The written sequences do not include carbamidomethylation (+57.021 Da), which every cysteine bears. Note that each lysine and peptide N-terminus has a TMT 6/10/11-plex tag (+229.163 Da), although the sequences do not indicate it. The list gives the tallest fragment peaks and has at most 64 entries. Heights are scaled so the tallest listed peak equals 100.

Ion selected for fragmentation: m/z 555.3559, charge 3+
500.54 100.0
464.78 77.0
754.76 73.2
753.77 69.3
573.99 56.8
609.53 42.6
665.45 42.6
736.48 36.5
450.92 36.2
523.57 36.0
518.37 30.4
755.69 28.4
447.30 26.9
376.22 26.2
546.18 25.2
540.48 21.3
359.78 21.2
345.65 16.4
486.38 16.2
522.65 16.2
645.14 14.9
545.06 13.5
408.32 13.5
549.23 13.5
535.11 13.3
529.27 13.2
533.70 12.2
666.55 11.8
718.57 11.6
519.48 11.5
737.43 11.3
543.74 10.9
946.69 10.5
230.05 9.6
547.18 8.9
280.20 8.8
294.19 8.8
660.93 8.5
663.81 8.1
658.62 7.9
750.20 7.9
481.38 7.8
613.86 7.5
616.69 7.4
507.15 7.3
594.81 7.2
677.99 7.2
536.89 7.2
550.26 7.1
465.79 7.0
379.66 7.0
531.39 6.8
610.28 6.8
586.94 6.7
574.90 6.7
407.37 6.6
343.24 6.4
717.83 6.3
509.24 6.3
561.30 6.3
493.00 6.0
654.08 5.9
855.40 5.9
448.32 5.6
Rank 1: KMPIAFAAK (0.99)
PTMs: only the fixed ones
Formula: C70[13C]12H137N14[15N]3O16S
Monoisotopic mass: 1663.0464 Da
Intensity explained: 45%
Backbone bonds with an ion: 8 of 8
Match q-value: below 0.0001
Source protein: Nucleolus and neural progenitor protein (NEPRO, Q6NW34)
Organism: Homo sapiens
Order not fixed by the main ion series: none
Peaks accounted for:
b(5)²⁺: 500.54
b(4)²⁺: 464.78
b(6)²⁺: 573.99
b(7)²⁺: 609.53
y(4): 665.45
y(5): 736.48
y(3): 518.37
y(2): 447.30
y(1): 376.22
b(8)²⁺: 645.14
b(3)²⁺: 408.32
y(4) iso1: 666.55
b(2): 718.57
y(3) iso1: 519.48
y(5) iso1: 737.43
y(7): 946.69
b(1)²⁺: 294.19
y(2) iso1: 448.32

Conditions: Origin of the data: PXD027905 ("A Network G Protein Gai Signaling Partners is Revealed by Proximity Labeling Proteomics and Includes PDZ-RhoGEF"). Sample from Homo sapiens. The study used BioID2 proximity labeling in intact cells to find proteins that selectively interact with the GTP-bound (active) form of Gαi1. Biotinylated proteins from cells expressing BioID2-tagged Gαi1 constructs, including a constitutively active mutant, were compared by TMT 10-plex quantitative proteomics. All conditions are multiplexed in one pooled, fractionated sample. The proteins were cleaved with trypsin. Recorded with CID fragmentation (instrument: Orbitrap Fusion). Low-resolution MS/MS; allow 0.5 m/z on fragment masses.